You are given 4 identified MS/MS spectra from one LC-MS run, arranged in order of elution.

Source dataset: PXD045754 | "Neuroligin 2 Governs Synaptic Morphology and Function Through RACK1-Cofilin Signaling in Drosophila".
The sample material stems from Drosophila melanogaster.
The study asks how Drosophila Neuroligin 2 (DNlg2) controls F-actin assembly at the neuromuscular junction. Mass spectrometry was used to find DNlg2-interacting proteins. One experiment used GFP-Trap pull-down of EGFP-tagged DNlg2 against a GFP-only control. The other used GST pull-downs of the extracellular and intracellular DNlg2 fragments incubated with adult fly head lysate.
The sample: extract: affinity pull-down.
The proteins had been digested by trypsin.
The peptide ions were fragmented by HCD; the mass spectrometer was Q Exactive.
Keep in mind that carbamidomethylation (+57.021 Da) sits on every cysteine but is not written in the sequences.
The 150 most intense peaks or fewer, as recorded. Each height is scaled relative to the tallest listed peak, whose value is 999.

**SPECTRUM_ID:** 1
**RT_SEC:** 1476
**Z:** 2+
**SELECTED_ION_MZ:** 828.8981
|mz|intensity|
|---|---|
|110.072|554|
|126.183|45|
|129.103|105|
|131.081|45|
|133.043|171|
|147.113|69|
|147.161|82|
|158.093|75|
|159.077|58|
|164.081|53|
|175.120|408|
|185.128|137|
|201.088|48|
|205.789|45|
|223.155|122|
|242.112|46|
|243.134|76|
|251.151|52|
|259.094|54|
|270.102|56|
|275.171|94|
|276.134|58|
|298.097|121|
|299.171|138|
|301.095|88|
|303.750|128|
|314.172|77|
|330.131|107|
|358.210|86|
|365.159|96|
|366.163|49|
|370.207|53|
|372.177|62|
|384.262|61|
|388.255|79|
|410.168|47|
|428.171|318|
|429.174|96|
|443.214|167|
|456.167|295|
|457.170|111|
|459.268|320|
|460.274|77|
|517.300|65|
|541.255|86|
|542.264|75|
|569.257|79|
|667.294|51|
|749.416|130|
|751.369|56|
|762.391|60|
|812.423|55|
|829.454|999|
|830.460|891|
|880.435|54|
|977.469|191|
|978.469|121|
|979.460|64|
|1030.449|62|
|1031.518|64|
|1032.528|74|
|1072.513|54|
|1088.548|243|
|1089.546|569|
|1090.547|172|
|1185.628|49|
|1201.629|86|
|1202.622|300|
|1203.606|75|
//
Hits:
* ASCHIGGNVSTNAGGVR (0.90)
Explained peaks: y1 at 175.120 | y5 at 459.268 | y11 at 1031.518 | y12 at 1088.548 | y13 at 1201.629 | b2 at 159.077 | b4 at 456.167 | b5 at 569.257 | y1-NH3 at 158.093 | b3-H2O at 301.095 | a2 at 131.081 | a4 at 428.171 | a5 at 541.255 | immonium H at 110.072 | immonium C(cam) at 133.043 | a4 isotope at 429.174 | b4 isotope at 457.170 | y5 isotope at 460.274 | y11 isotope at 1032.528

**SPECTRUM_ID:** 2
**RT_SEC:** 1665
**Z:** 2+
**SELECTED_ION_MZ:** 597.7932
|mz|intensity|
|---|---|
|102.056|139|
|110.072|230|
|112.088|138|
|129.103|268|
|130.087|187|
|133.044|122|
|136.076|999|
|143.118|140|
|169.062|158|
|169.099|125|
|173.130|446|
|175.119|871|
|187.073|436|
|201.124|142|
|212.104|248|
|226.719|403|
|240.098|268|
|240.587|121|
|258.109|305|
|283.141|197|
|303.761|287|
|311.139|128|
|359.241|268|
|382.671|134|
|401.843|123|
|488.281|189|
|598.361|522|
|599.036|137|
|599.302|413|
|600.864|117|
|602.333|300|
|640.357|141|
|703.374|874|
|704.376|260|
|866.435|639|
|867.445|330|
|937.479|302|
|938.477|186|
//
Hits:
* EGAAYTNEAIR (0.99)
Explained peaks: y1 at 175.119 | y3 at 359.241 | y4 at 488.281 | y5 at 602.333 | y6 at 703.374 | y7 at 866.435 | y8 at 937.479 | b2 at 187.073 | b3 at 258.109 | b2-H2O at 169.062 | b3-H2O at 240.098 | b4-H2O at 311.139 | a1 at 102.056 | immonium R-NH3 at 112.088 | immonium Y at 136.076 | y6 isotope at 704.376 | y7 isotope at 867.445 | y8 isotope at 938.477

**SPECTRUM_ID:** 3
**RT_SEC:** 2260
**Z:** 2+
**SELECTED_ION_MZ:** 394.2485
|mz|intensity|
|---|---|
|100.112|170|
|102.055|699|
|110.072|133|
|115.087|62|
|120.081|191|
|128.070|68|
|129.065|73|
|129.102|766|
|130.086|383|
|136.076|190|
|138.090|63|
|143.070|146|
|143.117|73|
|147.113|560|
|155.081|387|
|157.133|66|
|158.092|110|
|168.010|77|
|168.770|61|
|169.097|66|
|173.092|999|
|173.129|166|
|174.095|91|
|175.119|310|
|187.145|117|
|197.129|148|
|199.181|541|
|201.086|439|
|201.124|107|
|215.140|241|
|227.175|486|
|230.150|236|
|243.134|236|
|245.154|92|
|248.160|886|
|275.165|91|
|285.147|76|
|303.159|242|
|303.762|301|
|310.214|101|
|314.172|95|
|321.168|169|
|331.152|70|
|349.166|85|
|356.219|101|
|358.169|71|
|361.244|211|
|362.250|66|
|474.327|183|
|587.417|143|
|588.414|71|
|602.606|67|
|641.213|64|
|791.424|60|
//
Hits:
* AELLITK (0.99)
Explained peaks: y1 at 147.113 | y2 at 248.160 | y3 at 361.244 | y4 at 474.327 | y5 at 587.417 | b2 at 201.086 | b3 at 314.172 | y1-H2O at 129.102 | y1-NH3 at 130.086 | y2-H2O at 230.150 | a2 at 173.092 | internal ELL at 356.219 | immonium E at 102.055 | a2 isotope at 174.095 | y3 isotope at 362.250

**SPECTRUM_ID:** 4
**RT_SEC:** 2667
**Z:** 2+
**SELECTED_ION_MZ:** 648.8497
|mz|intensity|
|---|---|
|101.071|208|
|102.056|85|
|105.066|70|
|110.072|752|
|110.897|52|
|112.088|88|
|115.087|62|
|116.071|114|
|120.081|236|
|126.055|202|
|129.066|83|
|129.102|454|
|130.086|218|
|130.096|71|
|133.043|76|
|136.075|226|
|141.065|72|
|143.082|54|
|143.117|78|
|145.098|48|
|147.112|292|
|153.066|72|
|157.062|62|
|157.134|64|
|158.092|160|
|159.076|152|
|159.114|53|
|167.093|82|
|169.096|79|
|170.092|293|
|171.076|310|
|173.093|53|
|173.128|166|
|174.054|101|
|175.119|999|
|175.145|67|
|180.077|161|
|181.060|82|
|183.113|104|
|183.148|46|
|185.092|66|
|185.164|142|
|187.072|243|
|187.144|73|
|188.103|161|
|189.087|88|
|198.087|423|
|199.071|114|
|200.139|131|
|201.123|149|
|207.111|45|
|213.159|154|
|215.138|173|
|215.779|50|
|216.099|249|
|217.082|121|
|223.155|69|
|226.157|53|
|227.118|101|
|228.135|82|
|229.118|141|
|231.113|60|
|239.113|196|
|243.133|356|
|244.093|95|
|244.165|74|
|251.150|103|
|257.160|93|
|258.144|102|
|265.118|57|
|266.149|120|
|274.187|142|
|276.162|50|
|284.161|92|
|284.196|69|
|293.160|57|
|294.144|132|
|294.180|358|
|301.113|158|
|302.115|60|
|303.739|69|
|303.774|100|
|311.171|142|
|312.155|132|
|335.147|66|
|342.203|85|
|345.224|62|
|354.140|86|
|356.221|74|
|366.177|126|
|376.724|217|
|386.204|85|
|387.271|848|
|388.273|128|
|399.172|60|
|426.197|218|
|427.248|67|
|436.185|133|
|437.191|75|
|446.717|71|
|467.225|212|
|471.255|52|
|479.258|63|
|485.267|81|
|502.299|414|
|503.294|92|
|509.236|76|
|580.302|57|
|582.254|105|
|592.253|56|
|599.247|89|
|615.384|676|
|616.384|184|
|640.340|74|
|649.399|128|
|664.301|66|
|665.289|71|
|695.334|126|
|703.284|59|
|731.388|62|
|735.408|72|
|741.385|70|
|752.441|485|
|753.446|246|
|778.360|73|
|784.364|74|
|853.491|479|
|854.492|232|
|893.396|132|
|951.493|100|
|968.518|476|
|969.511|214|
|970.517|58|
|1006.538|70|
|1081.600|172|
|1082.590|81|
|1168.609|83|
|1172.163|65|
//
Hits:
* QSIDTHLDLVR (0.99)
Explained peaks: y1 at 175.119 | y2 at 274.187 | y3 at 387.271 | y4 at 502.299 | y5 at 615.384 | y6 at 752.441 | y6^2 at 376.724 | y7 at 853.491 | y7^2 at 427.248 | y8 at 968.518 | y9 at 1081.600 | b2 at 216.099 | y1-NH3 at 158.092 | y2-NH3 at 257.160 | y4-NH3 at 485.267 | y6-NH3 at 735.408 | y8-NH3 at 951.493 | b2-H2O at 198.087 | b2-NH3 at 199.071 | b3-H2O at 311.171 | b3-NH3 at 312.155 | b4-H2O at 426.197 | b6-H2O at 664.301 | b6-NH3 at 665.289 | b8-NH3 at 893.396 | b8-H2O^2 at 446.717 | a1 at 101.071 | a2 at 188.103 | parent-NH3^2 at 640.340 | internal SI-CO at 173.128 | internal SI-H2O at 183.113 | internal LV-CO at 185.164 | internal DT-CO at 189.087 | internal SI at 201.123 | internal LV at 213.159 | internal DT at 217.082 | internal HL-CO at 223.155 | internal ID at 229.118 | internal TH at 239.113 | internal HL at 251.150 | internal LDL at 342.203 | internal DTH at 354.140 | internal HLD at 366.177 | internal IDTH at 467.225 | internal HLDL at 479.258 | immonium H at 110.072 | immonium R-NH3 at 112.088 | y3 isotope at 388.273 | y5 isotope at 616.384 | y6 isotope at 753.446 | y7 isotope at 854.492